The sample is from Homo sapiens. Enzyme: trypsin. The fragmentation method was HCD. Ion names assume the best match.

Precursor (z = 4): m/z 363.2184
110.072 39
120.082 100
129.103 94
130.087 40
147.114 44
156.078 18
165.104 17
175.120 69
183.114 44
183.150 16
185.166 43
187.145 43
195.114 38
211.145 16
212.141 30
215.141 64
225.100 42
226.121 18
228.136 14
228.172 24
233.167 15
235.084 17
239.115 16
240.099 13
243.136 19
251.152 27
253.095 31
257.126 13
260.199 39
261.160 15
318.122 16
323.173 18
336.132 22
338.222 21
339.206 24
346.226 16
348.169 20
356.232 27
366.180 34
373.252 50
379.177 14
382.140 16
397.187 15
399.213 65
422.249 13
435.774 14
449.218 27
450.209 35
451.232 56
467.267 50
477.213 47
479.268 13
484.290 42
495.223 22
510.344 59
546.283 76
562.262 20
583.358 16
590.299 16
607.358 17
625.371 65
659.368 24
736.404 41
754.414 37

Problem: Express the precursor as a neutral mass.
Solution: 1448.844 Da = 4 × (m/z − 1.00728).

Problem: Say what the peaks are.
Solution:
147.114  y1
260.199  y2
187.145  y3^2+
510.344  y4
625.371  y5
754.414  y6
228.172  b2
356.232  b3
484.290  b4
583.358  b5
129.103  y1-H2O
130.087  y1-NH3
736.404  y6-H2O
211.145  b2-NH3
338.222  b3-H2O
339.206  b3-NH3
467.267  b4-NH3
366.180  int N[Deamidated]HI
382.140  int EN[Deamidated]H
479.268  int N[Deamidated]HIL
495.223  int IEN[Deamidated]H
110.072  imm. H

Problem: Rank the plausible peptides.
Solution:
  KVQQVIEN[Deamidated]HILK - 99%

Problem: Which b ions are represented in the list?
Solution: b2, b3, b4 and b5.

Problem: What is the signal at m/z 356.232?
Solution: m/z 356.232: b3, the first 3 residues (KVQ), charge 1+.